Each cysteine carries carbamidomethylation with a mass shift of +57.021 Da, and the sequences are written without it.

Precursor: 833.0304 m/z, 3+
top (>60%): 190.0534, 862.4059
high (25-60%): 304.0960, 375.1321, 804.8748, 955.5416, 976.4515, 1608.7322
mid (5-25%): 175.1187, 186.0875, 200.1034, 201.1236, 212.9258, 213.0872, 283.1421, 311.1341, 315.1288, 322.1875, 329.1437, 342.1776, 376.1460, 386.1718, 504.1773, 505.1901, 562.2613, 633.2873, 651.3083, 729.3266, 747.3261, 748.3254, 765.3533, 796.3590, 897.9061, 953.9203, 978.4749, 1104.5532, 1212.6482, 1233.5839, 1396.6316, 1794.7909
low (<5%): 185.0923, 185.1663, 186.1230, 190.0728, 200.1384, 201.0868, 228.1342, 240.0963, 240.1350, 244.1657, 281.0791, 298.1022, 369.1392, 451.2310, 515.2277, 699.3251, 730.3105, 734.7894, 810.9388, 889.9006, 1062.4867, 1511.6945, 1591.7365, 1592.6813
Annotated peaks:
175.1187  y1
322.1875  y2
451.2310  y3
651.3083  y5
765.3533  y6
862.4059  y7
976.4515  y8
1104.5532  y9
1233.5839  y10
1396.6316  y11
1511.6945  y12
1608.7322  y13
804.8748  y13 2+
1794.7909  y14
897.9061  y14 2+
190.0534  b1
304.0960  b2
375.1321  b3
504.1773  b4
562.2613  y4-H2O
748.3254  y6-NH3
747.3261  y12-H2O 2+
796.3590  y13-NH3 2+
240.0963  b2-CH4SO
311.1341  b3-CH4SO
185.0923  internal PD-CO
186.0875  internal NA
200.1034  internal AQ
201.0868  internal AE
213.0872  internal PD
283.1421  internal PNA
315.1288  internal NAE
329.1437  internal EAQ
505.1901  internal PDYE
515.2277  internal EAQW
633.2873  internal PDYEK
Possible peptides:
* [Acetyl]-M[Oxidation]NAEAQWPDYEKNPNAEEFR | 99%
Modifications: acetylation on the N-terminus and oxidation on M1
Chemical formula: C108H153N29O38S
Calculated mass: 2496.0652 Da
Intensity explained: 80%
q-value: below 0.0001
Protein's organism: Dreissena polymorpha
Neutral mass: 2496.069 Da

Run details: Taxonomy: Dreissena polymorpha. Protease used: trypsin. The instrument in this experiment was Q Exactive HF.